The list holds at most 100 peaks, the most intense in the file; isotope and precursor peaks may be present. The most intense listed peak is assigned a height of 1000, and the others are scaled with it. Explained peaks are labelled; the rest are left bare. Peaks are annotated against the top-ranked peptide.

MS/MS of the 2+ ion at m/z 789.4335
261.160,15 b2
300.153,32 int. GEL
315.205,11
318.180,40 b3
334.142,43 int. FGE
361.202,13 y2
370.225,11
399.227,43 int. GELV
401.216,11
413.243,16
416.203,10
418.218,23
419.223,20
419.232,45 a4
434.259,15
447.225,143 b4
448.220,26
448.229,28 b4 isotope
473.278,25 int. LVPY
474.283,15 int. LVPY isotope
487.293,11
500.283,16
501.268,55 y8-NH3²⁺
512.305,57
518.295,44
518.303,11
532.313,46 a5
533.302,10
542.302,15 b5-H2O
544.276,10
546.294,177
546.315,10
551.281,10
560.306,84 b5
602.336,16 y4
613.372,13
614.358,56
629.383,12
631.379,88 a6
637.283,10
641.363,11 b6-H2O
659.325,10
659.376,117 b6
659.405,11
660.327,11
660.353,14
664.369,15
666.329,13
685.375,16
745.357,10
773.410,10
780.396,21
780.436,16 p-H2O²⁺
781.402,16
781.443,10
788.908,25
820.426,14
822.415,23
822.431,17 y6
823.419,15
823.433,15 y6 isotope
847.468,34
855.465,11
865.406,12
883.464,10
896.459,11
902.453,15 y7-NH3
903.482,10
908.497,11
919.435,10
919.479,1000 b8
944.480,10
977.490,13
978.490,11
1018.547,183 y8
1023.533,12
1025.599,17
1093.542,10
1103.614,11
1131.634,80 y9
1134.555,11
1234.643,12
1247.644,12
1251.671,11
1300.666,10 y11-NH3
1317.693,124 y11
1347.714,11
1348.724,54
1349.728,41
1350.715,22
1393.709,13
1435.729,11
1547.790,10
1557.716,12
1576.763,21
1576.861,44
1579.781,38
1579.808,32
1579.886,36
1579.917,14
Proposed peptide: IFGELVPYGQIWR 99%
Elemental formula: C77H112N18O18
Theoretical neutral mass: 1576.8402 Da
Backbone bonds with an ion: 9 of 12
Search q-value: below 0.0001
Precursor neutral mass: 1576.852 Da

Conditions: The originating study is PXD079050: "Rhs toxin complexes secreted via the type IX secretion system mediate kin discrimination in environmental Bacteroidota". The sample comes from Chryseobacterium nematophagum. The sample: material: culture supernatant (secreted proteins); time: overnight culture; extract: TCA precipitation. Peptides were produced with trypsin as the protease. Instrument | timsTOF HT.